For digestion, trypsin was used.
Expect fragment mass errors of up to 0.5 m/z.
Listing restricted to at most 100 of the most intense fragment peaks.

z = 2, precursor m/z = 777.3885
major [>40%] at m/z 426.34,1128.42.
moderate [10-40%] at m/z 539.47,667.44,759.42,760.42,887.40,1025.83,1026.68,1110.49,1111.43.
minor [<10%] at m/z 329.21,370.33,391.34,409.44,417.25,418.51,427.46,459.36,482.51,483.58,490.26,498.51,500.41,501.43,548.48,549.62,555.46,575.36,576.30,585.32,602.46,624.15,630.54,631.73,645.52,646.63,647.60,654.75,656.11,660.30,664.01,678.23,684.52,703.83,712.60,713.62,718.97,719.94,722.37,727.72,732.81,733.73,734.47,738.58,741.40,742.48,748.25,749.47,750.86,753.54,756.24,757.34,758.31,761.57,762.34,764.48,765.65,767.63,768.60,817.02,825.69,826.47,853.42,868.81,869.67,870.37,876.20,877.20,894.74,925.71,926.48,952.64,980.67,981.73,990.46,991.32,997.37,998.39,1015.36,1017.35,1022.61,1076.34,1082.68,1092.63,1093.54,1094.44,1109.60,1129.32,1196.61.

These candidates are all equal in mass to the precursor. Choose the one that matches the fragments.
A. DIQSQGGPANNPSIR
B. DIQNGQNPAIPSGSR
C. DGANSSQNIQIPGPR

C (DGANSSQNIQIPGPR). Matches (b and y ions) = 6 for A, 3 for B and 15 for C.

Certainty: very high, 99%
Ions assigned:
  426.34 y4
  539.47 y5
  667.44 y6
  1022.61 y9
  1109.60 y10
  1196.61 y11
  660.30 b7
  887.40 b9
  1015.36 b10
  1128.42 b11
  1092.63 y10-NH3
  756.24 b8-H2O
  757.34 b8-NH3
  870.37 b9-NH3
  997.37 b10-H2O
  998.39 b10-NH3
  1110.49 b11-H2O
  1111.43 b11-NH3
  427.46 y4+i
  1129.32 b11+i